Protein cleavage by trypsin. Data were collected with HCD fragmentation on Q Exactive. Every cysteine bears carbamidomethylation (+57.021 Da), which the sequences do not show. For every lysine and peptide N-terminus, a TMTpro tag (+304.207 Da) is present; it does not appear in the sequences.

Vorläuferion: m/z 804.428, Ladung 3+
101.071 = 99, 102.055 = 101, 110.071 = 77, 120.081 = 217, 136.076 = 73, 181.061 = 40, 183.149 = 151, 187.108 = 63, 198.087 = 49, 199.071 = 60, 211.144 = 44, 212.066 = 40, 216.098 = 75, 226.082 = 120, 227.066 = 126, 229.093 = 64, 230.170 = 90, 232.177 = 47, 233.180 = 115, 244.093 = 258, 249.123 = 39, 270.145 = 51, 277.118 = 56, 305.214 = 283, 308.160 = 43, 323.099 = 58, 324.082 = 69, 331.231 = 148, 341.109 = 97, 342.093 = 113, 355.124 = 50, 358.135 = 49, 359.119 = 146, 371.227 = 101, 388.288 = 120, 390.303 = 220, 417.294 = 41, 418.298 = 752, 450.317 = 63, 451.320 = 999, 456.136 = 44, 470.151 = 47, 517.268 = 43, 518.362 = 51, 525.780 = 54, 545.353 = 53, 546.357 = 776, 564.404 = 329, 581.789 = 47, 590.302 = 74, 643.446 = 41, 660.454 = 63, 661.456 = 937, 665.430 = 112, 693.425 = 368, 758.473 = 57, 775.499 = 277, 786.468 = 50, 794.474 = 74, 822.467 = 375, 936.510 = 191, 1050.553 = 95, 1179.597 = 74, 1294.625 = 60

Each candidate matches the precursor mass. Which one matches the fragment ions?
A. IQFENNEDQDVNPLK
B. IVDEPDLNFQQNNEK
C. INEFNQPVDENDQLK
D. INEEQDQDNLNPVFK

A
For the b and y ions, the match counts are 13 for A, 3 for B, 4 for C and 2 for D.

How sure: firm, 99%
What each peak is: y1 +K 451.320, y2 +L 564.404, y3 +P 661.456, y3^2 331.231, y4 +N 775.499, b1 +I 418.298, b2 +Q 546.357, b3 +F 693.425, b4 +E 822.467, b5 +N 936.510, b6 +N 1050.553, b7 +E 1179.597, b8 +D 1294.625, y3-18 643.446, y4-17 758.473, a1 390.303, a2 518.362, a3 665.430, a4 794.474, int(PL-28) 183.149, int(PL) 211.144, int(EN-28) 216.098, int(EN-18) 226.082, int(NN) 229.093, int(EN) 244.093, int(FE-28) 249.123, int(FE) 277.118, int(NED-18) 341.109, int(ENN) 358.135, int(NED) 359.119, imm(Q) 101.071, imm(E) 102.055, imm(F) 120.081, cleaved tag 305.214